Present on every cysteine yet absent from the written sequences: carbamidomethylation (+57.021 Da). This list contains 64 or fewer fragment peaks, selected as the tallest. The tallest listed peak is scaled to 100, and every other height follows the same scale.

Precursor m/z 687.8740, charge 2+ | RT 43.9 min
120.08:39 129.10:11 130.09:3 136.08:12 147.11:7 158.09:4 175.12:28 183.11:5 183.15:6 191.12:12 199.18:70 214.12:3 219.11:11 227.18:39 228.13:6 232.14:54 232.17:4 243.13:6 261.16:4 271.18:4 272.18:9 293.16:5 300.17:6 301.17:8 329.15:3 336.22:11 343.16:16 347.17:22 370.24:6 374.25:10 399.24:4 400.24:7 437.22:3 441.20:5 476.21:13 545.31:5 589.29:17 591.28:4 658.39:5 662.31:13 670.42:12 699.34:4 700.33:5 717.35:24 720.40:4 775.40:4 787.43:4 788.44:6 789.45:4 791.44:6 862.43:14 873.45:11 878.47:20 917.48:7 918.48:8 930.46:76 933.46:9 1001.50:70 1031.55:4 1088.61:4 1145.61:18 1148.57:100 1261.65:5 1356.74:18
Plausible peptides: {"LIFAGK[+27.9949]QLEDGR": "90%"}
Modified residues: formylation on K6; Formula: C61H99N17O19; Calculated mass: 1373.7303 Da; Precursor mass error: +2.3 ppm; Backbone bonds with an ion: 11 of 11; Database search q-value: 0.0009; Precursor neutral mass: 1373.733 Da; Order taken from the database: none
Interpreted peaks: 120.08: Imm-F, 158.09: y1-NH3, 175.12: y1, 191.12: FA-CO internal, 199.18: a2, 214.12: GK[+27.9949] internal, 219.11: FA internal, 227.18: b2, 232.14: y2, 243.13: LE internal, 261.16: IF internal, 329.15: y3-H2O, 347.17: y3, 374.25: b3, 437.22: y7²⁺, 476.21: y4, 589.29: y5, 658.39: b6, 699.34: y6-H2O, 700.33: y6-NH3, 717.35: y6, 873.45: y7, 930.46: y8, 1001.50: y9, 1148.57: y10, 1261.65: y11

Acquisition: organism=Homo sapiens. FFPE kidney sections; glomeruli laser-microdissected, heat-extracted in Tris/zwittergent, reduced (TCEP), alkylated, trypsin/LysC digested; nanoLC C18 80-min gradient, DDA on Orbitrap Exploris 480 or Q Exactive HF. Sample details: material: laser-microdissected glomeruli (FFPE kidney biopsy). The proteins were cleaved with trypsin.